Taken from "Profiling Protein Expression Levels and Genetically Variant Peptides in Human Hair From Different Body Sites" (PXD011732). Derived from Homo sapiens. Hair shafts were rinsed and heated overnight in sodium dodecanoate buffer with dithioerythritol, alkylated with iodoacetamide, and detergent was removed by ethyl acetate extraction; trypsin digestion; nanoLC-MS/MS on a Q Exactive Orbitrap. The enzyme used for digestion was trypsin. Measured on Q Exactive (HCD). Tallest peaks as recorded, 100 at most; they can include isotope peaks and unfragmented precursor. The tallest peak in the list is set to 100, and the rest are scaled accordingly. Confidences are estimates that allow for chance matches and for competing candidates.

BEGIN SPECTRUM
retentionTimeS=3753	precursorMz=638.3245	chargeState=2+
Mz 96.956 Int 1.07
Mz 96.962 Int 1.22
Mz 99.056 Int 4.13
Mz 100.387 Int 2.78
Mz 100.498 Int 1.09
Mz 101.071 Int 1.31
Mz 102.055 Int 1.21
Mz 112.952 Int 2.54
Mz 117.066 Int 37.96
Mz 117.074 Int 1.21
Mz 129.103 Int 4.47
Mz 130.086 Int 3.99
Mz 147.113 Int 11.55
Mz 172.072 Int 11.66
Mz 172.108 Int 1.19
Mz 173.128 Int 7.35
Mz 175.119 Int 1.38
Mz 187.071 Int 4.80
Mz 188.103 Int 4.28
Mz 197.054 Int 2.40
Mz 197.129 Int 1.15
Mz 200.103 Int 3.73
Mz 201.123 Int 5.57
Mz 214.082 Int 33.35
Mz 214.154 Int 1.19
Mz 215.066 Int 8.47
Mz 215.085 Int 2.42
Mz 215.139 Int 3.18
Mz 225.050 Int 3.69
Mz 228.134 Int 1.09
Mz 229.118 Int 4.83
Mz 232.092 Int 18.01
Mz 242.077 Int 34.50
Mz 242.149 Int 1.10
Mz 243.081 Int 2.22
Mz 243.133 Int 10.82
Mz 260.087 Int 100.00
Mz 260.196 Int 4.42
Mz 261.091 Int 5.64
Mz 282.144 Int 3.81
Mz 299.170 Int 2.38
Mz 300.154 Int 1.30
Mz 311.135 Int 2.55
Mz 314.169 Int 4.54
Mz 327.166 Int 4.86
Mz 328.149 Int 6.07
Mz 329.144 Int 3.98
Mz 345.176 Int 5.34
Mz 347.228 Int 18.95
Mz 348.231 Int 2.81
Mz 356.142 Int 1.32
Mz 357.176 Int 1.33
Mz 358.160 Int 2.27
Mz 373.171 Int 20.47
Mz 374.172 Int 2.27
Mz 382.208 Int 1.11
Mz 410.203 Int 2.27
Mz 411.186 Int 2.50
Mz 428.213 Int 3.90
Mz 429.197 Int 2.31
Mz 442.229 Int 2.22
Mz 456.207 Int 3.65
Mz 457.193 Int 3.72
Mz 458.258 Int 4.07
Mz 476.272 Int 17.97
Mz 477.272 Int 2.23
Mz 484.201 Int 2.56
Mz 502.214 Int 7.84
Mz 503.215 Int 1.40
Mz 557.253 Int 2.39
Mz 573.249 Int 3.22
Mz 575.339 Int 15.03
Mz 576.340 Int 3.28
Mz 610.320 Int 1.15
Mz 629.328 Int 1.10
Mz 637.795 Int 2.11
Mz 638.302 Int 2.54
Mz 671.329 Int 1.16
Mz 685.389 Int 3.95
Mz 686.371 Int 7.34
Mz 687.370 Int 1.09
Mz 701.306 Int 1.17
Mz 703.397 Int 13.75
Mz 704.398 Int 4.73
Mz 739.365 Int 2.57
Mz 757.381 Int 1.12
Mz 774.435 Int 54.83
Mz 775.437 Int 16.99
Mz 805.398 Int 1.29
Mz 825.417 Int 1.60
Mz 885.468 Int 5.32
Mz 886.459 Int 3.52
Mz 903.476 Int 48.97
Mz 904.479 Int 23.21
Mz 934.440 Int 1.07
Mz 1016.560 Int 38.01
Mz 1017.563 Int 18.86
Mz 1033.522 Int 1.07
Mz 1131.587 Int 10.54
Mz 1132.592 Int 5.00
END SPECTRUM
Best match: [Carbamidomethyl]-SDLEAQVESLK
Chance of being right: 0.80
Close rivals: SD[Carbamidomethyl]LEAQVESLK [0.05]
These differ only in where the modification sits.
Neutral mass: 1274.634 Da
Fragment assignments (first sequence):
mz,ion
101.071,immonium Q
102.055,immonium E
117.066,a1
129.103,y1-H2O
130.086,y1-NH3
147.113,y1
172.108,int AQ-CO
173.128,int SL-CO
200.103,int AQ
201.123,int SL
215.139,int LE-CO
228.134,int QV
229.118,int DL
232.092,a2
242.077,b2-H2O
243.081,b2-H2O iso1
243.133,int LE
260.087,b2
260.196,y2
261.091,b2 iso1
299.170,int AQV
311.135,int EAQ-H2O
314.169,int LEA
329.144,int EAQ
345.176,a3
347.228,y3
348.231,y3 iso1
357.176,int QVE
358.160,int DLE
373.171,b3
374.172,b3 iso1
428.213,int EAQV
429.197,int DLEA
442.229,int LEAQ
458.258,y4-H2O
476.272,y4
477.272,y4 iso1
484.201,b4-H2O
502.214,b4
503.215,b4 iso1
573.249,b5
575.339,y5
576.340,y5 iso1
685.389,y6-H2O
686.371,y6-NH3
687.370,y6-NH3 iso1
701.306,b6
703.397,y6
704.398,y6 iso1
774.435,y7
775.437,y7 iso1
885.468,y8-H2O
903.476,y8
904.479,y8 iso1
1016.560,y9
1017.563,y9 iso1
1131.587,y10
1132.592,y10 iso1